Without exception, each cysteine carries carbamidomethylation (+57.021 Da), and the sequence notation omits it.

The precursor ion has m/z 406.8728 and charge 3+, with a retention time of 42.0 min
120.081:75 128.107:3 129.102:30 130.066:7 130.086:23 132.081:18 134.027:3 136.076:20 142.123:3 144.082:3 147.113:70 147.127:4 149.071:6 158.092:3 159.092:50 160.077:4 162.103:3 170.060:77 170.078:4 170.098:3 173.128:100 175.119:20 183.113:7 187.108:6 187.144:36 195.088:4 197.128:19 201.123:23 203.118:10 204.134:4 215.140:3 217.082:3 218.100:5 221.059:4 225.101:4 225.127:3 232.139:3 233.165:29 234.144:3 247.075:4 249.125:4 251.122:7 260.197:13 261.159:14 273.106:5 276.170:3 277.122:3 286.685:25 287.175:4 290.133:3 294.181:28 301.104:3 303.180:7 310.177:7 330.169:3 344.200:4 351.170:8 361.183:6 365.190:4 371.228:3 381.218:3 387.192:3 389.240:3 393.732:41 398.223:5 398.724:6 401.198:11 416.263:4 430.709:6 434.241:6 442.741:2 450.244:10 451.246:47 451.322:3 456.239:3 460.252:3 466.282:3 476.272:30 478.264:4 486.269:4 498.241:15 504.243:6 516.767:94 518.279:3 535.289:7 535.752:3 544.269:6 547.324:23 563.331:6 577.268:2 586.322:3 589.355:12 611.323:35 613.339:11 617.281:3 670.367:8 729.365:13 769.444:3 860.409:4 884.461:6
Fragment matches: y1 +R 175.12 | y2 +Q 303.18 | y3 +L 416.26 | y4(2+) +R 286.69 | y5(2+) +D 344.20 | y6(2+) +V 393.73 | y7(2+) +D 451.25 | y8(2+) +M 516.77 | y1-17 158.09 | y5-17 670.37 | y7-17 884.46 | a2 290.13 | precursor-17(3+) 401.20 | imm. W 159.09
Top hit: WMDVDRLQR (confidence 99%)
Modifications: none
Molecular formula: C52H83N17O15S
Share of listed intensity explained: 25%
Neutral mass: 1217.597 Da
Order not fixed by the main ion series: none

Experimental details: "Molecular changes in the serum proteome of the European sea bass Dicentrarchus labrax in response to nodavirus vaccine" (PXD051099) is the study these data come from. Organism of origin: Dicentrarchus labrax. Experimental condition: material: blood serum. The protease here was trypsin. Measurements were performed with Orbitrap Exploris 480 as the instrument.